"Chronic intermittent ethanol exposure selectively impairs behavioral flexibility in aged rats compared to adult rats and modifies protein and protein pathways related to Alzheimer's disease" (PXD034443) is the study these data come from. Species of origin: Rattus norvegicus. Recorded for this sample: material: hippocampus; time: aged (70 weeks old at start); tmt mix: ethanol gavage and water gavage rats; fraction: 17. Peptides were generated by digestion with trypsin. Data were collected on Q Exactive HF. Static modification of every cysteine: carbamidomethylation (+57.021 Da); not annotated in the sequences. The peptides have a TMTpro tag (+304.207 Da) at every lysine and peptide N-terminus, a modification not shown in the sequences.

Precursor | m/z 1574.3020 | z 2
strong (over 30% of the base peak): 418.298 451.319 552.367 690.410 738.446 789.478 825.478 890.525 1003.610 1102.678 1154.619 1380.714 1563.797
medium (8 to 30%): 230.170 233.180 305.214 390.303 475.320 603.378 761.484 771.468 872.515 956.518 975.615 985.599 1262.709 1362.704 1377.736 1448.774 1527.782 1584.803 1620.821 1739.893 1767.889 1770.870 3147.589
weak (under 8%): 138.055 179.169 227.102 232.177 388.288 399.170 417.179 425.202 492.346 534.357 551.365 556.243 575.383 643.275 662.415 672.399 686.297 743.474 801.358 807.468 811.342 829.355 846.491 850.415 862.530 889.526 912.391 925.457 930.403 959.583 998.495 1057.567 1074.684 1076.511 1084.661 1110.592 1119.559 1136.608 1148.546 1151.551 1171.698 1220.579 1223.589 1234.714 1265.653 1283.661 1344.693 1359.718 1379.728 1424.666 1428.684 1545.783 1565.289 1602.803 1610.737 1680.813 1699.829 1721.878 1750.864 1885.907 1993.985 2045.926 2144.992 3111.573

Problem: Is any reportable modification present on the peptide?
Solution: No, there is none to report.

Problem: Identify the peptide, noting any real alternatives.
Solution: LGQSVTLVCDADGFPEPTMSWTK
Certainty: 0.99

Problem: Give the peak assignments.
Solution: y9 = 1380.714, y7 = 1154.619, b8 = 1102.678, b6 = 890.525, b7 = 1003.610, y4 = 825.478, b5 = 789.478, y2 = 552.367, y1 = 451.319, b12 = 1563.797, y3 = 738.446, b4 = 690.410, b1 = 418.298, prec = 3147.589, y11 = 1584.803, b3 = 603.378, b7-H2O = 985.599, b10 = 1377.736, b14 = 1767.889, y5 = 956.518, b5-H2O = 771.468, b13 = 1620.821, a5 = 761.484, intact tag = 305.214, a14 = 1739.893, b6-H2O = 872.515, b2 = 475.320, y9-H2O = 1362.704, b11 = 1448.774, b9 = 1262.709, a1 = 390.303, y10 = 1527.782, y13 = 1770.870, a7 = 975.615, y7-H2O = 1136.608, y12 = 1699.829, a3 = 575.383, b16 = 1993.985, b4-H2O = 672.399, y8 = 1283.661, y15 = 2045.926, y6 = 1057.567, a4 = 662.415, b12-H2O = 1545.783, a8 = 1074.684, b14-NH3 = 1750.864, prec-H2O 2+ = 1565.289, b8-H2O = 1084.661, y4-H2O = 807.468, a6 = 862.530, internal PE = 227.102, y8-H2O = 1265.653, y14 = 1885.907, a9 = 1234.714, internal PEPTMS = 643.275, internal PEPT = 425.202, b10-H2O = 1359.718, y12 2+ = 850.415, y16 = 2144.992, internal PEPTM = 556.243, internal DGFP = 417.179, b13-H2O = 1602.803, y2-H2O = 534.357

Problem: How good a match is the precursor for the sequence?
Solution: The calculated value is m/z 1574.3030, and the resulting error is -0.6 ppm.

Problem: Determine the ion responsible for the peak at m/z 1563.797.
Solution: You are looking at b12 at m/z 1563.797, which corresponds to the first 12 residues (LGQSVTLVCDAD), charge 1+.

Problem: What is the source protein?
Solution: Neural cell adhesion molecule 1 (Ncam1, P13596), residues 227 to 249.